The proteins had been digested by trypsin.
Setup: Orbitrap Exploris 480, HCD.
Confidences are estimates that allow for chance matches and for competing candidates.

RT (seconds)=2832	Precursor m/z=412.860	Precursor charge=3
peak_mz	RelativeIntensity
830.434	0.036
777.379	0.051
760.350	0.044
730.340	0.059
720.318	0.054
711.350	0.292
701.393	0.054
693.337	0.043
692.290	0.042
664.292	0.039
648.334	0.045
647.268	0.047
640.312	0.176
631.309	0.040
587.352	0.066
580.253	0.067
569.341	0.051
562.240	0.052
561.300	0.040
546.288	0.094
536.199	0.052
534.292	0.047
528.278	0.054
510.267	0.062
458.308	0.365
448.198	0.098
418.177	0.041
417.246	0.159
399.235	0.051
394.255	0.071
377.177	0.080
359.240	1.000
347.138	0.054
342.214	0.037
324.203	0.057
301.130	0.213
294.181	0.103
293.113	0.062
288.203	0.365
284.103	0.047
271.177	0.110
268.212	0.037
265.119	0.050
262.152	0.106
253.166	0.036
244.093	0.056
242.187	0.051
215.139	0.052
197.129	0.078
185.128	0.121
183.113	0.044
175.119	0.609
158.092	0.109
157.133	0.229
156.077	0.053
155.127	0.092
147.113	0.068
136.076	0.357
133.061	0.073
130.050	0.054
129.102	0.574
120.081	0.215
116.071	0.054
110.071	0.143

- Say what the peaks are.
  y1 +R (175.119) | y2 +L (288.203) | y3 +E (417.246) | y4 +E (546.288) | b2 +YH (301.130) | b3 +F (448.198) | b4 +N (562.240) | y1-NH3 (158.092) | y2-NH3 (271.177) | y3-H2O (399.235) | y4-H2O (528.278) | H immonium (110.071) | F immonium (120.081) | Y immonium (136.076)

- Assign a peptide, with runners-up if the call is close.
  YHFNEEELR
Confidence: secure
Lower-ranked matches: none

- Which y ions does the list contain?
  y1, y2, y3 and y4.

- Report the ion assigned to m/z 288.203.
  That peak, m/z 288.203, is y2: the last 2 residues (LR), charge 1+.

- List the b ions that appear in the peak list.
  b2, b3 and b4.